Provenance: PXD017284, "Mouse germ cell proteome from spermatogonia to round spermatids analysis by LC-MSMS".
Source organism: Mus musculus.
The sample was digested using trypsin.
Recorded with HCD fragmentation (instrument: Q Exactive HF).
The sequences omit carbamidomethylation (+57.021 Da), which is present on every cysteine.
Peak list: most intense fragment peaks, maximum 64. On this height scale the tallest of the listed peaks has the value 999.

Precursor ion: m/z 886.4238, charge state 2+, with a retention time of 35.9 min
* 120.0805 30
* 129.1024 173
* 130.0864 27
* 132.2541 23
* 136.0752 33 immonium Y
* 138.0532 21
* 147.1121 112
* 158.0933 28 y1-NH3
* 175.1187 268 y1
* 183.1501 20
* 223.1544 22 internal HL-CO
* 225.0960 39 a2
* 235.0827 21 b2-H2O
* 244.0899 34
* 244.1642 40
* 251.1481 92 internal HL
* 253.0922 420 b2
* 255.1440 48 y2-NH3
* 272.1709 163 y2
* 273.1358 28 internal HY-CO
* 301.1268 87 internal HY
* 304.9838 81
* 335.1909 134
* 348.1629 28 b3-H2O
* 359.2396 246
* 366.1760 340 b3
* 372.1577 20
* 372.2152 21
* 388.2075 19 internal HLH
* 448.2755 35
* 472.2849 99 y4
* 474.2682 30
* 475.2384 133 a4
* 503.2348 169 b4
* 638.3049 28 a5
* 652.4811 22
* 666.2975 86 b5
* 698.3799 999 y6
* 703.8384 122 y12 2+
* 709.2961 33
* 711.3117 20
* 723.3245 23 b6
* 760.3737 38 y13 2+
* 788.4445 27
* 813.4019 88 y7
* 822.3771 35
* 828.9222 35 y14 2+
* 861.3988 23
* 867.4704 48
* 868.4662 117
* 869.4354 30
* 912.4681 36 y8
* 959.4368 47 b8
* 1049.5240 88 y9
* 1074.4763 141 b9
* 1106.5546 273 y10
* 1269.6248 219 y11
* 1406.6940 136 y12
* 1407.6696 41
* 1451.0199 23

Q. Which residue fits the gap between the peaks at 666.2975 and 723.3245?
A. Observed 57.0270, residue mass 57.0215, matched to glycine (G).

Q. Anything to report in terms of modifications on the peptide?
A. No, nothing to report.

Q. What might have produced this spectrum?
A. DHLHYGHVDPESIPR, 99%

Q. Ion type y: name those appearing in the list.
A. y1, y2, y4, y6, y7, y8, y9, y10, y11, y12, y13 and y14.